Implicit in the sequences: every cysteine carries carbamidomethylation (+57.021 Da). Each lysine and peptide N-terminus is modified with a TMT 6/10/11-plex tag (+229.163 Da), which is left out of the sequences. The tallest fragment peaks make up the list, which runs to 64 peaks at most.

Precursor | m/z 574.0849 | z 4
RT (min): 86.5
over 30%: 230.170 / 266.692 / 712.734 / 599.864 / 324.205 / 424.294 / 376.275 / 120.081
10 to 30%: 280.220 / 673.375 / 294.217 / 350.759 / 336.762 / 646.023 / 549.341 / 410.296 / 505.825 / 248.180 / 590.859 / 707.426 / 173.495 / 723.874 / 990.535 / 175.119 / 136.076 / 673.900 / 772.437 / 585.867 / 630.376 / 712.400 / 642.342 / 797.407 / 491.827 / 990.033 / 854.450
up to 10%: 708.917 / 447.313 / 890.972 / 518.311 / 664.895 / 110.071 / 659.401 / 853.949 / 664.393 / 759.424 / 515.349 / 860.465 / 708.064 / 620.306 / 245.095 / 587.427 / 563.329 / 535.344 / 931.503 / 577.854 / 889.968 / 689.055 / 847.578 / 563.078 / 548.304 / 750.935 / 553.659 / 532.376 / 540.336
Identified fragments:
imm. F	120.081
imm. Y	136.076
whole tag	230.170
y2(2+)	266.692
b1(2+)	294.217
y3(2+)	324.205
b2(2+)	350.759
y1	376.275
b3(2+)	424.294
b4(2+)	505.825
y2-17	515.349
y2	532.376
b5-18(2+)	540.336
y7(2+)	548.304
b5(2+)	549.341
b1	587.427
b6-18(2+)	590.859
b6(2+)	599.864
y3-17	630.376
y9(2+)	642.342
b7-18(2+)	664.393
b7-18(2+) iso1	664.895
b8(2+)	708.917
y10(2+)	723.874
b9-17(2+)	750.935
y4-17	759.424
y11(2+)	797.407
b3	847.578
y12(2+)	853.949
y12(2+) iso1	854.450
y5-17	860.465
y6-17	931.503
Likeliest peptide: KLFYSTFATEDRK
Chance of being right: 99%
Not ruled out: -
Modifications: only the fixed ones; Chemical formula: C98[13C]12H172N21[15N]3O28; Theoretical neutral mass: 2292.3087 Da; Mass error: +0.8 ppm; Intensity explained: 58%; Backbone bonds with an ion: 10 of 12; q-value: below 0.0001; Stretches of unproven order: F7-A8, T9-E10

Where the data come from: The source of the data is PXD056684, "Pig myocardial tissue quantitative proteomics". The material is from Sus scrofa domesticus. Experimental condition: strain: Large White; material: myocardial tissue. Protease used: trypsin. Instrument used: Orbitrap Fusion. Fragmentation used: HCD.